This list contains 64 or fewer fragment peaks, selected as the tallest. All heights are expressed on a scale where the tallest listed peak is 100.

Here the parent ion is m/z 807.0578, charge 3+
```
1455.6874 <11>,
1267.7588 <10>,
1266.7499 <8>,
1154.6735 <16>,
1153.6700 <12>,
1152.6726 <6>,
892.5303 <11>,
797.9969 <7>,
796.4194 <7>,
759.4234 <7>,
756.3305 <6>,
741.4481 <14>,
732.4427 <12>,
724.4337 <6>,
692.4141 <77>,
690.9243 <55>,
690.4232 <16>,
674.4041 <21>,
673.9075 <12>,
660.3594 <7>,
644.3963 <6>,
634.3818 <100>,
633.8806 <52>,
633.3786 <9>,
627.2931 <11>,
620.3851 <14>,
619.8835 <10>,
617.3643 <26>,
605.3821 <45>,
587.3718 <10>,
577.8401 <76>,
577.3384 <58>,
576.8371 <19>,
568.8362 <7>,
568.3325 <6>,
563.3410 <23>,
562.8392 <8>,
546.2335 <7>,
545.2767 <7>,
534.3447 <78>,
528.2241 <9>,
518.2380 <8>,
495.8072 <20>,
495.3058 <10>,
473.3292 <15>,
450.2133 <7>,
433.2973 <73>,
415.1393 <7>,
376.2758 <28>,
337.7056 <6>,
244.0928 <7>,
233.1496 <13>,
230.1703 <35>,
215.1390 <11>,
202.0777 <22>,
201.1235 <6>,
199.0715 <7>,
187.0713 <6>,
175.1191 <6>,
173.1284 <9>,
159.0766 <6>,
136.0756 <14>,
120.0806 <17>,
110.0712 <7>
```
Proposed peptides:
1. GGTGC[Carbamidomethyl]IVEYFGEGAESLSATGK[TMT6plex] - 0.90
Mods: carbamidomethylation on C5 and a TMT 6/10/11-plex tag on K22
Formula: C101[13C]4H164N25[15N]O37S
Monoisotopic mass: 2418.1576 Da
Precursor mass error: -2.5 ppm
Cleavages seen: 7 of 21
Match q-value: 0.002
Order not fixed by the main ion series: G1-I6, V7-E15, S16-L17
Annotated peaks: 534.3447: y3, 692.4141: y5, 433.2973: y2, 605.3821: y4, 230.1703: cleaved tag, 376.2758: y1, 674.4041: y5-H2O, 120.0806: imm F, 136.0756: imm Y, 892.5303: y7, 627.2931: b7-H2O, 587.3718: y4-H2O, 528.2241: b6-H2O, 518.2380: a6, 244.0928: int GEG, 546.2335: b6, 415.1393: b5-H2O, 337.7056: y5-H2O(2+), 756.3305: b8-H2O

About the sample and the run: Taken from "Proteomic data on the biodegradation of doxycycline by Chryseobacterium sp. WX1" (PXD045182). The sample was taken from Chryseobacterium sp. P567. Sample details: strain: WX1; material: cells; time: 24 h; medium: doxycycline degradation medium. The peptides come from proteins digested with trypsin. The peptide ions were fragmented by HCD; the mass spectrometer was Orbitrap Exploris 480.